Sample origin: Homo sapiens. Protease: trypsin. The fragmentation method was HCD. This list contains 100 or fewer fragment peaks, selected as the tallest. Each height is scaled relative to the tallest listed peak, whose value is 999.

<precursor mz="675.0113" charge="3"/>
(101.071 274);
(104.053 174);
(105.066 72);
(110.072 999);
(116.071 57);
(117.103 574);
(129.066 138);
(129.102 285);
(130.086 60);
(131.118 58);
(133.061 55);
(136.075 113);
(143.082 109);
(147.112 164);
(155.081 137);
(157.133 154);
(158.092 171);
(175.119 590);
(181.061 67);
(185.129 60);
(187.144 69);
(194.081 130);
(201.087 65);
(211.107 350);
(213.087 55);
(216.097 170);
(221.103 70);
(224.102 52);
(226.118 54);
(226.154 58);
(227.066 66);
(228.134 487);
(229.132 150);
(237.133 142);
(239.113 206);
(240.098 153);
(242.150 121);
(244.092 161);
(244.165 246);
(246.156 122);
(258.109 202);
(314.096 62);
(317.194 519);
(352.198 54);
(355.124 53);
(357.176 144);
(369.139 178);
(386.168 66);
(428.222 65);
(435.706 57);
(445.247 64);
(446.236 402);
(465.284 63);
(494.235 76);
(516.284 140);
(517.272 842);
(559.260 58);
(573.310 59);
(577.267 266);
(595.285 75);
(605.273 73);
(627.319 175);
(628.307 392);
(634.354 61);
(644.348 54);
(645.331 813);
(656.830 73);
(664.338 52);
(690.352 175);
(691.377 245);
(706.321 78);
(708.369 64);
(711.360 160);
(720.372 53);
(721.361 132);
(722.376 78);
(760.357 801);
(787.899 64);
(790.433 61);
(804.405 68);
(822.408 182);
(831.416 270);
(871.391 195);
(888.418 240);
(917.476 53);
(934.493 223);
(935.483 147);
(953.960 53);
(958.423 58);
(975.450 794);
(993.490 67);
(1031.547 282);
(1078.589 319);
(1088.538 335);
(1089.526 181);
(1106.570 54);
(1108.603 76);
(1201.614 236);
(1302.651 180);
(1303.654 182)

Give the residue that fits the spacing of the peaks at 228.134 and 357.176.
Gap: 129.042 | Match: glutamate (E) | Residue mass: 129.043

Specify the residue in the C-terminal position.
Arginine, R.

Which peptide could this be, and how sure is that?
{"VQEQVHTLLSQDQAQ[+0.9840]AAR": 0.95}

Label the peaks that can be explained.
{"immonium Q": 101.07, "immonium H": 110.07, "AA internal": 143.08, "y1-17": 158.09, "y1": 175.12, "AQ[+0.9840] internal": 201.09, "b2-17": 211.11, "SQ internal": 216.10, "HT-18 internal": 221.10, "b2": 228.13, "y2-17": 229.13, "VH internal": 237.13, "HT internal": 239.11, "QE-18 internal": 240.10, "QD internal": 244.09, "y2": 246.16, "QE internal": 258.11, "y3": 317.19, "HTL internal": 352.20, "b3": 357.18, "QEQ internal": 386.17, "y4-18": 428.22, "y8-18^2": 435.71, "y4": 446.24, "HTLL internal": 465.28, "EQVH internal": 494.24, "b9-17^2": 516.28, "y5": 517.27, "y6-17": 628.31, "y6": 645.33, "y13-18^2": 711.36, "y13^2": 720.37, "b6": 721.36, "y7": 760.36, "b7-18": 804.41, "b7": 822.41, "y8-17": 871.39, "y8": 888.42, "b8-18": 917.48, "y17-17^2": 953.96, "y9-17": 958.42, "y9": 975.45, "b9-17": 1031.55, "y10": 1088.54, "y11": 1201.61}

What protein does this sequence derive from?
Cytoskeleton-associated protein 4 (CKAP4, Q07065), residues 506 to 523.

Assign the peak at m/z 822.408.
m/z 822.408 = b7; the first 7 residues (VQEQVHT), charge 1+.